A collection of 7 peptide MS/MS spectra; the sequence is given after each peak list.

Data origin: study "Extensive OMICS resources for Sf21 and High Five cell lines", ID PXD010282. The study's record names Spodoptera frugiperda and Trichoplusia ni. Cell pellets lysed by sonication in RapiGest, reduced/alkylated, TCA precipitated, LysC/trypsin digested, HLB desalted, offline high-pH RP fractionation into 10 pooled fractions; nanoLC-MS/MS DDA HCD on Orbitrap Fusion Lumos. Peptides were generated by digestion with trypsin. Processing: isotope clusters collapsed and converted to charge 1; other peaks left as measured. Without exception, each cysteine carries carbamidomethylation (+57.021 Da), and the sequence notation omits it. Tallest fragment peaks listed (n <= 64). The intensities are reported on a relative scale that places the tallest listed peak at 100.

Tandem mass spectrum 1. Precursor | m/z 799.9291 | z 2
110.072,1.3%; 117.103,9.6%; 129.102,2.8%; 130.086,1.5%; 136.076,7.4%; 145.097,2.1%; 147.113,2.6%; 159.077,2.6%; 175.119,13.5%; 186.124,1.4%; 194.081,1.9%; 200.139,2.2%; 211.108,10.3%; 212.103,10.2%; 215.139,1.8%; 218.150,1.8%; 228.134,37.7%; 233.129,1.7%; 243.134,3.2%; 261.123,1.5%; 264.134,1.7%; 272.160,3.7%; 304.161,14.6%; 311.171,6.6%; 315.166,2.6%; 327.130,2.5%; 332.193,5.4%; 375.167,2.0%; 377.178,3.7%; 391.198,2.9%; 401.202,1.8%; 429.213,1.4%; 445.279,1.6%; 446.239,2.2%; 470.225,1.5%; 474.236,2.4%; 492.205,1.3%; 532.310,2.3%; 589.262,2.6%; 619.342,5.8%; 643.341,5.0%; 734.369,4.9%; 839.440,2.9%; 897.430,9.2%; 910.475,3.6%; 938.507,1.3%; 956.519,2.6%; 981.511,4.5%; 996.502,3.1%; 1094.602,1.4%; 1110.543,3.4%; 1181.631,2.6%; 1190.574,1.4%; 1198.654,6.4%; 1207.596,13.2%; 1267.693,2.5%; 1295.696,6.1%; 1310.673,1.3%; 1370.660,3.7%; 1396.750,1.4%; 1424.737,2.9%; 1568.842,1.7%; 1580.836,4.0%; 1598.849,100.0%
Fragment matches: 159.077 -> b2+, 175.119 -> y1+, 272.160 -> b3+, 304.161 -> y2+, 401.202 -> b4+, 470.225 -> b5-H2O+, 643.341 -> y5+, 839.440 -> y7-NH3+, 910.475 -> y8-NH3+, 938.507 -> b10-H2O+, 956.519 -> b10+, 981.511 -> y9-NH3+, 1094.602 -> y10-NH3+, 1181.631 -> y11-NH3+, 1198.654 -> y11+, 1267.693 -> a13+, 1295.696 -> b13+, 1310.673 -> y12-NH3+, 1396.750 -> a14+, 1424.737 -> b14+, 1598.849 -> precursor+
Sequences that fit: {"SALESLAAGRPLEER": "probable, 90%"}
Calculated mass: 1597.8424 Da
Order taken from the database: S1-A2, S5-R10, P11-E13

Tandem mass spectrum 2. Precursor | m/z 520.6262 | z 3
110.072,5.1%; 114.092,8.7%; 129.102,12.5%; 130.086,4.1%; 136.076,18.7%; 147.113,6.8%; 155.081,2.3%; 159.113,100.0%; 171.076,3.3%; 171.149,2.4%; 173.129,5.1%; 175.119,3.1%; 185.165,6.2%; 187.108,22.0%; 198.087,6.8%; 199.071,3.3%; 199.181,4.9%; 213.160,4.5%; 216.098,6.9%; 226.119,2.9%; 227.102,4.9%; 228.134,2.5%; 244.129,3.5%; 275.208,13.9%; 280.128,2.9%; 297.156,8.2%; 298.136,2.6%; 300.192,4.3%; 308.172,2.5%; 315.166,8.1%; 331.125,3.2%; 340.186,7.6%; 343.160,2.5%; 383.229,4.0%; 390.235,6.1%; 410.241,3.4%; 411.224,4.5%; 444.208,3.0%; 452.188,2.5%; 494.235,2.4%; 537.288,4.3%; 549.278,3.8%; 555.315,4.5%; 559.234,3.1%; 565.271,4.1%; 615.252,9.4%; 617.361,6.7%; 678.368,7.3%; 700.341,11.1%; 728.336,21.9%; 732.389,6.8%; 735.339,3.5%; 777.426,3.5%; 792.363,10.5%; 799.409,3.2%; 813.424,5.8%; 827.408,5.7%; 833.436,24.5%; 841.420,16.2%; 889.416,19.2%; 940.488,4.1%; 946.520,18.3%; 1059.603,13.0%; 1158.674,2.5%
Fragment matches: 129.102 -> y1-H2O+, 130.086 -> y1-NH3+, 147.113 -> y1+, 159.113 -> a2+, 185.165 -> internal VL-CO, 187.108 -> b2+, 198.087 -> internal QS-H2O, 213.160 -> internal VL, 216.098 -> internal QS, 228.134 -> internal VQ, 244.129 -> internal DK, 275.208 -> y2+, 297.156 -> b3-H2O+, 300.192 -> internal SVL, 315.166 -> b3+, 331.125 -> internal TDN, 343.160 -> internal DNI, 390.235 -> y3+, 444.208 -> internal LTDN, 617.361 -> y5+, 732.389 -> y6+, 833.436 -> y7+, 946.520 -> y8+, 1059.603 -> y9+, 1158.674 -> y10+
Sequences that fit: {"SVQSVLLTDNIDKK": "secure, 99%"}
Calculated mass: 1558.8566 Da
Order taken from the database: S1-V2, N10-I11

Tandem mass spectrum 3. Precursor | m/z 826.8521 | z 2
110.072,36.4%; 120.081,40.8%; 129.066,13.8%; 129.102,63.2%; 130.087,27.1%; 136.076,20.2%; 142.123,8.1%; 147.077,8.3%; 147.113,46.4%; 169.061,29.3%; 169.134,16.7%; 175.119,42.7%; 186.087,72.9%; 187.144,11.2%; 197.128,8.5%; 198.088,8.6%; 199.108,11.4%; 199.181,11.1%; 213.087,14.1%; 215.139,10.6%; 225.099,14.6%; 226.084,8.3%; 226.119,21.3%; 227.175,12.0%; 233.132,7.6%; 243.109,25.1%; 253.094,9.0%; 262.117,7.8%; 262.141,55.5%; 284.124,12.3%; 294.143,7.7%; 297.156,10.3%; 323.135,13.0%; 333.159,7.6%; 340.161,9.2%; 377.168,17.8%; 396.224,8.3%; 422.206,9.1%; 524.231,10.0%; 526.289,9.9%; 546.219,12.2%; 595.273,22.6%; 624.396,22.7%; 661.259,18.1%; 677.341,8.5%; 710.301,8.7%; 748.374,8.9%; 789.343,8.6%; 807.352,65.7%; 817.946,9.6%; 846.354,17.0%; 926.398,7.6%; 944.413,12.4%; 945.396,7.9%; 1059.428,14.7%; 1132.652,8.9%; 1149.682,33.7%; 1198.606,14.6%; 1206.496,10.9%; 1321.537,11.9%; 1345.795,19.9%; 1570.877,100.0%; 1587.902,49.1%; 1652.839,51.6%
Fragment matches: 110.072 -> Imm-H, 120.081 -> Imm-F, 129.102 -> y1-H2O+, 130.087 -> y1-NH3+, 147.113 -> y1+, 169.061 -> b2-NH3+, 186.087 -> b2+, 262.141 -> y2+, 284.124 -> internal PDA, 333.159 -> b3+, 377.168 -> y3+, 524.231 -> y4+, 546.219 -> internal PDAFD, 595.273 -> y5+, 710.301 -> y6+, 789.343 -> y7-H2O+, 807.352 -> y7+, 846.354 -> b7+, 926.398 -> y8-H2O+, 944.413 -> y8+, 1206.496 -> y10+
Sequences that fit: {"GQFNFDHPDAFDDK": "secure, 99%"}
Calculated mass: 1651.6903 Da
Order taken from the database: G1-Q2, F5-D6

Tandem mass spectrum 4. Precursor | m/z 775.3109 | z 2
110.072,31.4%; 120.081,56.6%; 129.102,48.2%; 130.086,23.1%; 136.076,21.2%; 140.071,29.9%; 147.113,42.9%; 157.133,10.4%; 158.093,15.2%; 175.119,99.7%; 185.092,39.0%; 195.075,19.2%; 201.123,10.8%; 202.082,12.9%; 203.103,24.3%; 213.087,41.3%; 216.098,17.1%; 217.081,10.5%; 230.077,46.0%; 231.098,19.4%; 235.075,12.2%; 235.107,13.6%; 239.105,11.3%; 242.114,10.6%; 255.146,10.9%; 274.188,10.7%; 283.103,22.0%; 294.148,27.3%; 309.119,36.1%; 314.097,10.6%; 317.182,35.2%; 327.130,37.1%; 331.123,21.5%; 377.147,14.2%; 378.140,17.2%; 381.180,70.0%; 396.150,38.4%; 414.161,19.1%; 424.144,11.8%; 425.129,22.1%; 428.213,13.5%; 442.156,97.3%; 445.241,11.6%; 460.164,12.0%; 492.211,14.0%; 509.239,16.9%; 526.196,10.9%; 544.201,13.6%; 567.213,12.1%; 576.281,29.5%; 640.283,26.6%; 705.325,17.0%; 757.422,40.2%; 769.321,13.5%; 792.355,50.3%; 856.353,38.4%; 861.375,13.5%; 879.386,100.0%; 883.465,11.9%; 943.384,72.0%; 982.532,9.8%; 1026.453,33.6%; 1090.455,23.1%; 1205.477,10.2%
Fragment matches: 120.081 -> Imm-F, 129.102 -> y1-H2O+, 130.086 -> y1-NH3+, 147.113 -> y1+, 203.103 -> a2+, 213.087 -> b2-H2O+, 231.098 -> b2+, 294.148 -> y2+, 317.182 -> y3-CH4SO+, 327.130 -> b3-H2O+, 331.123 -> internal TND, 377.147 -> internal NDF, 381.180 -> y3+, 442.156 -> b4-H2O+, 445.241 -> y4-CH4SO+, 460.164 -> b4+, 492.211 -> y4-NH3+, 509.239 -> y4+, 576.281 -> y5-CH4SO+, 640.283 -> y5+, 705.325 -> y6-CH4SO+, 769.321 -> y6+, 792.355 -> y7-CH4SO+, 856.353 -> y7+, 879.386 -> y8-CH4SO+, 943.384 -> y8+, 1026.453 -> y9-CH4SO+, 1090.455 -> y9+, 1205.477 -> y10+
Sequences that fit: {"ETNDFSSEMQSM(+15.99)K": "secure, 99%"}
Calculated mass: 1548.6072 Da
Order taken from the database: E1-T2

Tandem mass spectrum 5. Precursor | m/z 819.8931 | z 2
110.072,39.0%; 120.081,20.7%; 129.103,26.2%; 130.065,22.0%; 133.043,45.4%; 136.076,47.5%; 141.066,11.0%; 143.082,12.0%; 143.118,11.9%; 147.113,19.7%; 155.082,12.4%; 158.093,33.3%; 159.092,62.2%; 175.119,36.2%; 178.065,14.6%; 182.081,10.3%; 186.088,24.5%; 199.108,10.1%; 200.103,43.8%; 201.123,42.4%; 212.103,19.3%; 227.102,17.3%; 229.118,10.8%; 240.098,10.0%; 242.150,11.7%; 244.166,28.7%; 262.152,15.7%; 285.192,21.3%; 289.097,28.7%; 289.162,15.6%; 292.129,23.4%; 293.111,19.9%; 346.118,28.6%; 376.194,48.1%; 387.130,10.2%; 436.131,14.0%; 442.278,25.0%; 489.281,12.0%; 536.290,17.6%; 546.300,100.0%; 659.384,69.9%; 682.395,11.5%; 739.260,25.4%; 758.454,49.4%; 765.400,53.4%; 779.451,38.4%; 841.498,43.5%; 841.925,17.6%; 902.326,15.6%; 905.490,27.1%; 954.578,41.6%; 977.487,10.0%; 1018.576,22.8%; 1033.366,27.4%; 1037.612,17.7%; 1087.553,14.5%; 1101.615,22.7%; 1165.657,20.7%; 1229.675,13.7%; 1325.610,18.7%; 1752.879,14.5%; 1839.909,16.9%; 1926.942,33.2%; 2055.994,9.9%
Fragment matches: 133.043 -> Imm-C(cam), 158.093 -> a2+, 175.119 -> y1+, 186.088 -> b2+, 262.152 -> y2+, 346.118 -> b3+, 376.194 -> y3+, 436.131 -> internal CQM(+15.99), 489.281 -> y4+, 546.300 -> y5+, 659.384 -> y6+, 758.454 -> y7+, 905.490 -> y8+, 954.578 -> y9-CH4SO+, 1018.576 -> y9+, 1101.615 -> y10-CH4SO+, 1229.675 -> y11-CH4SO+
Sequences that fit: {"NACQM(+15.99)LM(+15.99)VLGINSR": "secure, 99%"}
Calculated mass: 1637.7688 Da
Order taken from the database: N1-A2, Q4-M5

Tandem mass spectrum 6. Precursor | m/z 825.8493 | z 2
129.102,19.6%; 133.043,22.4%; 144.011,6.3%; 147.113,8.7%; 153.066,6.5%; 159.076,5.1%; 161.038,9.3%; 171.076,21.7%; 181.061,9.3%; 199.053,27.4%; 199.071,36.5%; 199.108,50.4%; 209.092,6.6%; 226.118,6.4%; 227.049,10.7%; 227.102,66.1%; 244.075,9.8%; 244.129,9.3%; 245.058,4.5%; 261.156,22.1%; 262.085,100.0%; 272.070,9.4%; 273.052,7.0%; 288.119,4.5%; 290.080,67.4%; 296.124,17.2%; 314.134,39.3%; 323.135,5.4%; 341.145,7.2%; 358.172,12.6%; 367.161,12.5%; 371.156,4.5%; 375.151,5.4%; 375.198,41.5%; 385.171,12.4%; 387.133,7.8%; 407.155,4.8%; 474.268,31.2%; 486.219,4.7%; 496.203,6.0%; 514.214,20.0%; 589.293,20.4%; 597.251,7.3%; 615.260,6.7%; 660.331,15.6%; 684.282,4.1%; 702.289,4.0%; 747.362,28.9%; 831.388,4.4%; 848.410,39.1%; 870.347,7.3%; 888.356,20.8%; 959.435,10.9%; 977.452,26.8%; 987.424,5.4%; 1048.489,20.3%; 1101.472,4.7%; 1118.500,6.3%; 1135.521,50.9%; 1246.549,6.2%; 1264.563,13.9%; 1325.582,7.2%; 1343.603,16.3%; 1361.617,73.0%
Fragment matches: 129.102 -> y1-H2O+, 133.043 -> a1+, 147.113 -> y1+, 159.076 -> internal SA, 199.108 -> internal EP-CO, 209.092 -> internal EP-H2O, 227.102 -> internal EP, 244.129 -> y2-NH3+, 261.156 -> y2+, 262.085 -> a2+, 272.070 -> b2-H2O+, 288.119 -> internal ESA, 290.080 -> b2+, 296.124 -> internal PES-H2O, 314.134 -> internal PES, 358.172 -> y3-NH3+, 375.151 -> internal TSAD, 375.198 -> y3+, 385.171 -> internal PESA, 387.133 -> b3+, 474.268 -> y4+, 514.214 -> internal PESAE, 589.293 -> y5+, 615.260 -> internal PESAET, 660.331 -> y6+, 747.362 -> y7+, 831.388 -> y8-NH3+, 848.410 -> y8+, 959.435 -> y9-H2O+, 977.452 -> y9+, 1048.489 -> y10+, 1118.500 -> y11-NH3+, 1135.521 -> y11+, 1246.549 -> y12-H2O+, 1264.563 -> y12+, 1343.603 -> y13-H2O+, 1361.617 -> y13+
Sequences that fit: {"CEPESAETSADVNNK": "secure, 99%"}
Calculated mass: 1649.6839 Da
Order taken from the database: C1-E2

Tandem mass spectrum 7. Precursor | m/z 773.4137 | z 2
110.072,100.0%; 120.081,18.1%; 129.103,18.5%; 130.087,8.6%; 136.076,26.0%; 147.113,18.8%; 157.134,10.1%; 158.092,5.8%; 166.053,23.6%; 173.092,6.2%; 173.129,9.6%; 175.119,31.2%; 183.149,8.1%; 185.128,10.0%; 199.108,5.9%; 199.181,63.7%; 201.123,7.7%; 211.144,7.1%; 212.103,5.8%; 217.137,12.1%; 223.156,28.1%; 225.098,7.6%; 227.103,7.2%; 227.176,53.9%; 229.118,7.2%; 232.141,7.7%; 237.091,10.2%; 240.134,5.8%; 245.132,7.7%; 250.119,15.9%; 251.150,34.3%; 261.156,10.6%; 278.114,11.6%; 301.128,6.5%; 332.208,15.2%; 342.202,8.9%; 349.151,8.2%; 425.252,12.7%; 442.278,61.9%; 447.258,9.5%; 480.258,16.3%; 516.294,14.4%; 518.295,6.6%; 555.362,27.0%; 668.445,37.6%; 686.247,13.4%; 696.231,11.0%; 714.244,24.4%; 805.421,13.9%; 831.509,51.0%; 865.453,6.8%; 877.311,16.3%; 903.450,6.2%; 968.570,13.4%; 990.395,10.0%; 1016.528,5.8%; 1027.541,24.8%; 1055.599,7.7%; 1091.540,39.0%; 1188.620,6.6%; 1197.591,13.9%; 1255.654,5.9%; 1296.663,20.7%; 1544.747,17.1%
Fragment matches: 129.103 -> y1-H2O+, 130.087 -> y1-NH3+, 147.113 -> y1+, 199.181 -> a2+, 227.176 -> b2+, 261.156 -> y2+, 447.258 -> y4+, 518.295 -> y5+, 865.453 -> y8+, 1027.541 -> y10-CH4SO+, 1091.540 -> y10+, 1255.654 -> y12-CH4SO+
Sequences that fit: {"ILLDPESM(+15.99)LASVNK": "secure, 99%"}
Calculated mass: 1544.8120 Da
Order taken from the database: L3-D4, P5-E6, S7-L9, S11-V12